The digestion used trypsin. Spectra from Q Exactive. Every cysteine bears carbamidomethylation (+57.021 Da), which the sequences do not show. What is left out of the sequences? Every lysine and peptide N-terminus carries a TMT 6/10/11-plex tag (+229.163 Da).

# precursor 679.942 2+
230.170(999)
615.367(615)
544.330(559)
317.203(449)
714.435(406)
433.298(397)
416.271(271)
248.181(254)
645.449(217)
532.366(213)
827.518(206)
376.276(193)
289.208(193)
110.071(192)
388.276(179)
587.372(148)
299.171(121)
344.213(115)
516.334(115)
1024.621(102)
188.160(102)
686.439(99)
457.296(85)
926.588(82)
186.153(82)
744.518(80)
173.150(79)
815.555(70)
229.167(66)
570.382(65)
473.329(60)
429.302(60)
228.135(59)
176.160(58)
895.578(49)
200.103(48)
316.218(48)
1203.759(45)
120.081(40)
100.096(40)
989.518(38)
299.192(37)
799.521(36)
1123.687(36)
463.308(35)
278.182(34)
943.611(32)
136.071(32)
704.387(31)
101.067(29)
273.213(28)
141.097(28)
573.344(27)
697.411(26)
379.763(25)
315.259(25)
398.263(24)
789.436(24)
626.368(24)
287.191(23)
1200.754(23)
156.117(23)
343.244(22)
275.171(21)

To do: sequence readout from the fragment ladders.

Charge 2+ and m/z 679.942 put the neutral mass of the precursor at 1357.869 Da.

y-ion ladder, read starting at the C-terminus, from H2O plus a proton (19.018):
y1 376.276: +357.258 = K(+229.16)
y2 433.298: +57.022 = G
y3 532.366: +99.068 = V
y4 645.449: +113.083 = L/I
y5 744.518: +99.069 = V
y6 815.555: +71.037 = A
y7 943.611: +128.056 = Q
The whole peptide (MH+) lies 415.27 above the last y ion, matching a gap that may be S + V, after taking off the terminal +229.16 (this step gives no order)

The b series goes from the N-terminus, and its starting value is a proton (1.007):
b1 317.203: +316.196 = S with the terminal +229.16
b2 416.271: +99.068 = V
b3 544.330: +128.059 = Q
b4 615.367: +71.037 = A
b5 714.435: +99.068 = V
b6 827.518: +113.083 = L/I
b7 926.588: +99.070 = V
Taking water and the last b ion from MH+ leaves 414.28 = a gap that may be G + K(+229.16) (this step gives no order)

The spectrum matches SVQAVLVGK, whose calculated mass is 1357.870 Da. Caveat: nothing in these steps tells L from I.

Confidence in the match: 99%
Explained peaks: 376.276 [y1], 433.298 [y2], 532.366 [y3], 645.449 [y4], 744.518 [y5], 815.555 [y6], 943.611 [y7], 317.203 [b1], 416.271 [b2], 544.330 [b3], 615.367 [b4], 714.435 [b5], 827.518 [b6], 926.588 [b7], 398.263 [b2-H2O], 697.411 [b5-NH3], 289.208 [a1], 388.276 [a2], 516.334 [a3], 587.372 [a4], 686.439 [a5], 799.521 [a6], 200.103 [QA internal], 228.135 [VQ internal], 299.171 [VQA internal], 230.170 [whole tag]